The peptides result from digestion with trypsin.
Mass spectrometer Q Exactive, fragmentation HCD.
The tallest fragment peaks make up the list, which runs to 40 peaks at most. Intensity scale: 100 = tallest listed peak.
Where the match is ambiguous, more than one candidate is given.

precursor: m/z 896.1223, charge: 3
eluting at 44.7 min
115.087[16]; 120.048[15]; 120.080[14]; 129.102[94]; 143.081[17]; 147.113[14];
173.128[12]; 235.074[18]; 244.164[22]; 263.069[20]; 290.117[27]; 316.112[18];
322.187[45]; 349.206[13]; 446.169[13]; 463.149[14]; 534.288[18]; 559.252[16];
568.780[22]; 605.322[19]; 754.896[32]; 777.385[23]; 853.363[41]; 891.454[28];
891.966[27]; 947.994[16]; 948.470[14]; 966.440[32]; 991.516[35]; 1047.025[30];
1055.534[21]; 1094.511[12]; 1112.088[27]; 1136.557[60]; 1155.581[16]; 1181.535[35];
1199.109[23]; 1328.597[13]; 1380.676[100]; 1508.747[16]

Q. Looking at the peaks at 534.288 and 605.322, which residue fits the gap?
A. Between the peaks lies a gap of 71.034, matching alanine (A), for which the residue mass is 71.037.

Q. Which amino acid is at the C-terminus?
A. Lysine, symbol K.

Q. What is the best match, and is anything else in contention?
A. AAM[Oxidation]SSLQSISSVKPFPSEAFAGQTTK
Est. probability: 0.99

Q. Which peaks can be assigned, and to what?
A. a2 at 115.09, imm(F) at 120.08, y1-H2O at 129.10, b2 at 143.08, y1 at 147.11, internal-M[Oxidation]S at 235.07, b3 at 290.12, y3 at 349.21, b5-H2O at 446.17, y5 at 534.29, b6-H2O at 559.25, y11++ at 568.78, y6 at 605.32, y14++ at 754.90, y17++ at 891.45, y18++ at 947.99, y19++ at 991.52, y20-NH3++ at 1047.03, y20++ at 1055.53, y21++ at 1112.09, y11 at 1136.56, y22++ at 1155.58, y23++ at 1199.11, y13 at 1380.68, y14 at 1508.75

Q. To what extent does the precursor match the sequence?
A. Theoretical m/z 896.1179; mass error +4.9 ppm.

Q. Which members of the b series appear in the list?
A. b2 and b3.